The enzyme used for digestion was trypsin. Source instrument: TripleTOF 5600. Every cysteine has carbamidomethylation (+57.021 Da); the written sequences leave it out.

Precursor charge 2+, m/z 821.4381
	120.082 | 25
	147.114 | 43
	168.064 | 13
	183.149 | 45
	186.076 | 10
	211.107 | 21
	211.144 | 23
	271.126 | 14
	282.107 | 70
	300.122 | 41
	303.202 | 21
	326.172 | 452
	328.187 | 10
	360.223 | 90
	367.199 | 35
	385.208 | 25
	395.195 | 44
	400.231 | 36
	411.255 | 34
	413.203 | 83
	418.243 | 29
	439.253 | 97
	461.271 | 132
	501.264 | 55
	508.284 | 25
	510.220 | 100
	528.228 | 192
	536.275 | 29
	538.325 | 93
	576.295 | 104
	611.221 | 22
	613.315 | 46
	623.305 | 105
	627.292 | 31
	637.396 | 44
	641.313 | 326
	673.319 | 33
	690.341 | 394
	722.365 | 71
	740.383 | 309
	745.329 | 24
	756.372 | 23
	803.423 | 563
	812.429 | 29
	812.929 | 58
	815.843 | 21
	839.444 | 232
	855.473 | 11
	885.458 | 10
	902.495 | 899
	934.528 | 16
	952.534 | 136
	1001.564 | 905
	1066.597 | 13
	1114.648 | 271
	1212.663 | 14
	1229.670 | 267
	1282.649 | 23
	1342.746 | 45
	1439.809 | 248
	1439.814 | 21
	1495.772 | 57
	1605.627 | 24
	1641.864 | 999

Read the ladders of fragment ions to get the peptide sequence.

Converting the precursor at m/z 821.4381 (2+) to neutral mass gives 1640.862 Da.

y ladder as read from the C-terminus, with water plus a proton (19.018) as the base:
y1 147.114: +128.096 = K
y ion 303.202: +156.088 = possibly R, or G + V (order not shown)
y ion 360.223: +57.021 = G
y ion 461.271: +101.048 = T
y ion 576.295: +115.024 = D
y ion 690.341: +114.046 = N
y ion 803.423: +113.082 = L/I
y ion 902.495: +99.072 = V
y ion 1001.564: +99.069 = V
y ion 1114.648: +113.084 = L/I
y ion 1229.670: +115.022 = D
y ion 1342.746: +113.076 = L/I
y ion 1439.809: +97.063 = P
From the last y ion up to MH+: 202.06 = possibly A + M, or D + S (order not shown)

b series, read from the N-terminus, beginning at a proton (1.007):
b ion 300.122: +299.115 = unidentified residues
b ion 413.203: +113.081 = L/I
b ion 528.228: +115.025 = D
b ion 641.313: +113.085 = L/I
b ion 740.383: +99.070 = V
b ion 839.444: +99.061 = V
b ion 952.534: +113.090 = L/I
b ion 1282.649: +330.115 = unidentified residues
b ion 1495.772: +213.123 = possibly G + R, or N + V (order not shown)
Whole peptide (MH+, less water) minus the last b ion: 128.09 = K

Putting the steps together: (202.06 Da)PLDLVVLNDTG(156.088 Da)K. This is not a full sequence. L is written for L/I.

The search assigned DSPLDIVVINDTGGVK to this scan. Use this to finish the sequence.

DS weighs 202.059, for the gap of 202.06.
GV weighs 156.090, for the gap of 156.088.
Its calculated mass is 1640.862 Da, and the precursor gives 1640.862.

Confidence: 99%
Assigned peaks:
1641.86  parent
1001.56  y10
902.50  y9
803.42  y8
326.17  int(PLD)
690.34  y7
641.31  b6
740.38  b7
1114.65  y11
1229.67  y12
1439.81  y14
839.44  b8
528.23  b5
952.53  b9
461.27  y5
623.31  b6-H2O
576.30  y6
510.22  b5-H2O
439.25  int(PLDI)
538.33  int(PLDIV)
360.22  y4
413.20  b4
722.37  b7-H2O
282.11  b3-H2O
812.93  parent-NH3^2+
1495.77  b15
613.32  a6
183.15  int(PL-CO)
1342.75  y13
395.20  b4-H2O
147.11  y1
300.12  b3
673.32  y7-NH3
812.43  parent-H2O^2+
385.21  a4
211.14  int(PL)
1282.65  b12
303.20  y3
934.53  b9-H2O
885.46  y9-NH3
328.19  int(DIV)